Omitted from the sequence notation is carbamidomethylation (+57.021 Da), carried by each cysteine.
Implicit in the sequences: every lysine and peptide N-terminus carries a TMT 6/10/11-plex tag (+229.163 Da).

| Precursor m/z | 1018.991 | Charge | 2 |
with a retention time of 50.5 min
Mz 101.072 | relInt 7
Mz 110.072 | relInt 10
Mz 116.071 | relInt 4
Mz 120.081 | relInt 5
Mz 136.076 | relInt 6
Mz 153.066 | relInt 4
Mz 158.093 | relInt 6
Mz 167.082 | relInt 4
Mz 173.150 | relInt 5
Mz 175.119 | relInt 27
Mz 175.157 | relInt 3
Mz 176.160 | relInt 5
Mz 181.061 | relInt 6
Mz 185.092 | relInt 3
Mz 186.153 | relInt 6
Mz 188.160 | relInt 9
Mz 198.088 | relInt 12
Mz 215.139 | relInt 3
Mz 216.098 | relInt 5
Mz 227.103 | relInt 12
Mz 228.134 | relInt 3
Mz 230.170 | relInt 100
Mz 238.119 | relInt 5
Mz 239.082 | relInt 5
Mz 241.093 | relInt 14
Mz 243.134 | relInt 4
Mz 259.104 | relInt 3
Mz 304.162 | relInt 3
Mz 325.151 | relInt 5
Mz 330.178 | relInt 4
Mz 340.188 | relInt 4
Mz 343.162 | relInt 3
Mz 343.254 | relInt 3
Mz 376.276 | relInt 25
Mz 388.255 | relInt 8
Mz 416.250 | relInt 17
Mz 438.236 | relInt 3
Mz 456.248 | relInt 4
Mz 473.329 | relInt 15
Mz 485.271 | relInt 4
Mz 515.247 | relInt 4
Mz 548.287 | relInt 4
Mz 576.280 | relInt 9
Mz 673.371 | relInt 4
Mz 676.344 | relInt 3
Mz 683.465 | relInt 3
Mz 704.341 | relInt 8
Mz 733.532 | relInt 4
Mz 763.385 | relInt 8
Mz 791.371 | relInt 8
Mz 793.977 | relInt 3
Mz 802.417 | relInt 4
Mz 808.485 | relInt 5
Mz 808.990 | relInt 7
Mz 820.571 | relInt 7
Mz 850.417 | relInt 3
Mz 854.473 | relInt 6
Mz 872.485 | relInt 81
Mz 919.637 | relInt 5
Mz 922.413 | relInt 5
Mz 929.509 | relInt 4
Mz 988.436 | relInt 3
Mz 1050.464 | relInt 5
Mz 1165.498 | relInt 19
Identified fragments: y1 +R at 175.119; y2 +E at 304.162; y8 at 872.485; b1 +W at 416.250; b2 +C at 576.280; b3 +Q at 704.341; b4 +S at 791.371; b5 +M at 922.413; b6 +Q at 1050.464; b7 +D at 1165.498; y1-NH3 at 158.093; y8-H2O at 854.473; a1 at 388.255; a2 at 548.287; a3 at 676.344; int PSAS at 343.162; int PSASL at 456.248; immonium Q at 101.072; cleaved tag at 230.170
Rank 1: WCQSMQDPSASLLER
Estimated probability: 99%
Molecular formula: C83[13C]4H138N23[15N]O28S2; Theoretical neutral mass: 2035.9658 Da; Share of listed intensity explained: 55%; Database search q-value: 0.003; Species: Mus musculus; Observed mass: 2035.967 Da; Stretches of unproven order: P8-L13

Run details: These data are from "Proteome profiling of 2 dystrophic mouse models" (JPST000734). Origin (species): Mus musculus. Recorded for this sample: strain: C57BL/6 background; material: tibialis anterior muscle; health: mixed: healthy and Duchenne muscular dystrophy models; time: 16 weeks of age; multiplexed genotypes: wild type, mdx, mdx52 (3 mice each); fraction: IEF fraction 36. Proteolytic enzyme: trypsin. Fragmentation: HCD; instrument: Q Exactive.